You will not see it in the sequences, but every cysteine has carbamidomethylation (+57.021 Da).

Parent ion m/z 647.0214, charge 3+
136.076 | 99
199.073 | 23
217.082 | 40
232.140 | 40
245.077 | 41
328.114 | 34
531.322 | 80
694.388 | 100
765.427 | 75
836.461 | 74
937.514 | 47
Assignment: LGPGGLGAARDAVWTLTQR [0.60] / other [0.40]
Measured neutral mass: 1938.042 Da
Peak labels: 694.388 [b9+] | 836.461 [y16++]

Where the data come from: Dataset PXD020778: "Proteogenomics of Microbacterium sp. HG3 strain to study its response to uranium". Material from Microbacterium sp. was analysed. Protease: trypsin. Mass spectrometer used: Q Exactive HF.